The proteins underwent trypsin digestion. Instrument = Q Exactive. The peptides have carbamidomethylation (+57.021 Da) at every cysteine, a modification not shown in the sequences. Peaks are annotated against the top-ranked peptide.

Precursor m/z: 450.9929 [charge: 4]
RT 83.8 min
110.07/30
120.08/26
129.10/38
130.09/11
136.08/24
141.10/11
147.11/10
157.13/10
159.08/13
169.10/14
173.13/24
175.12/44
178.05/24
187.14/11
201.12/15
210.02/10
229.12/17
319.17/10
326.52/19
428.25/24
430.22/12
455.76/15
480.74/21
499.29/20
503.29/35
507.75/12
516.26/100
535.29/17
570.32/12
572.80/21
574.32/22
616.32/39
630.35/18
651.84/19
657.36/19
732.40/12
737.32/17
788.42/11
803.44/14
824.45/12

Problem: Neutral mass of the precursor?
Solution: First m/z − 1.00728, then × 4: 1799.942 Da.

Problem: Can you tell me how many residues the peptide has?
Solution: It has 16 residues.

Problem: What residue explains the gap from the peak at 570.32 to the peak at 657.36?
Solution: The distance between the peaks is 87.04, which fits the residue mass of serine (S), 87.03.

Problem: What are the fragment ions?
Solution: 175.12 is y(1); 430.22 is y(6)^2; 480.74 is y(7)^2; 516.26 is y(8)^2; 572.80 is y(9)^2; 616.32 is y(10)^2; 651.84 is y(11)^2; 428.25 is b(4); 499.29 is b(5); 570.32 is b(6); 657.36 is b(7); 732.40 is b(14)^2; 507.75 is y(8)-NH3^2; 169.10 is b(2)-NH3; 824.45 is b(9)-NH3; 159.08 is int. AS; 173.13 is int. SI-CO; 201.12 is int. SI; 110.07 is imm H; 136.08 is imm Y

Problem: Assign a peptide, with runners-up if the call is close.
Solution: KGEIAASIATHMRPYR
Assignment confidence: 99%
Next best: n/a

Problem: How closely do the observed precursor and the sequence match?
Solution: A theoretical m/z of 450.9939 puts the error at -2.2 ppm.